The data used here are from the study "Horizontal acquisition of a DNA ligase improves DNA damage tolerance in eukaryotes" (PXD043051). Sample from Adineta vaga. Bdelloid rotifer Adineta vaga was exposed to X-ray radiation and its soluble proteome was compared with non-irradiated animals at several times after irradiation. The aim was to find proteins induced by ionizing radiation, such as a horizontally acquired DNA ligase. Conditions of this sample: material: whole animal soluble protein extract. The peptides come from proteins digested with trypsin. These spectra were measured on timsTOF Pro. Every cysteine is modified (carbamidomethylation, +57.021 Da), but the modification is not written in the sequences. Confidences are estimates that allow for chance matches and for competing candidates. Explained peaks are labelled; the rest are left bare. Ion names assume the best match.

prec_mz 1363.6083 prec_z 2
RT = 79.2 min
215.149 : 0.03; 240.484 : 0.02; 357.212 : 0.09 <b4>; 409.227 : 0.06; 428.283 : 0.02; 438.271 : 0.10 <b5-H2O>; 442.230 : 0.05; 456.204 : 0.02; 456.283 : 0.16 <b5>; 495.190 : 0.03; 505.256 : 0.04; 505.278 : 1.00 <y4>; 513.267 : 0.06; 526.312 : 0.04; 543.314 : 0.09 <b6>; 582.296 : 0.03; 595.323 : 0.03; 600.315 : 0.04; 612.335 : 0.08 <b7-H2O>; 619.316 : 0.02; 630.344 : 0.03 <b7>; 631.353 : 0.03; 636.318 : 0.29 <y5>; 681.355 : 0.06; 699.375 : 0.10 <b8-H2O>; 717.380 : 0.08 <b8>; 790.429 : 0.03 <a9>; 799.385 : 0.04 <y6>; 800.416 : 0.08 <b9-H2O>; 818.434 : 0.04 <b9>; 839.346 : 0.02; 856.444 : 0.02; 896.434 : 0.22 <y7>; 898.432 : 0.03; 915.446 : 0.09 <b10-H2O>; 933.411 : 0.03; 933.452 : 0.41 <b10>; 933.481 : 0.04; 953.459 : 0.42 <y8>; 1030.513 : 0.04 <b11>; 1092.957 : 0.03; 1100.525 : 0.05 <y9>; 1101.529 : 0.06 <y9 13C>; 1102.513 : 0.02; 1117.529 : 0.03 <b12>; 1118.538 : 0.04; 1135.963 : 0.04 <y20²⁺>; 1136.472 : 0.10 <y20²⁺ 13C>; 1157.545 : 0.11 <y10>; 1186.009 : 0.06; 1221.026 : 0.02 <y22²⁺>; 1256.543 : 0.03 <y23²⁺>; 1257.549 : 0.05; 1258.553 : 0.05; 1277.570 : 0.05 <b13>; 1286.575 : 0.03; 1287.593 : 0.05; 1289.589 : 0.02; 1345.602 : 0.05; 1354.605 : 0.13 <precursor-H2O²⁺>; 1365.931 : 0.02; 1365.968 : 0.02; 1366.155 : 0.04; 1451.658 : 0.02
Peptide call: TLAAVSSSTDPSCYEGFGPYMPNFK
Confidence: 0.99
Chemical formula: C121H176N28O40S2
Calculated monoisotopic mass: 2725.2040 Da
Bonds covered: 19 of 24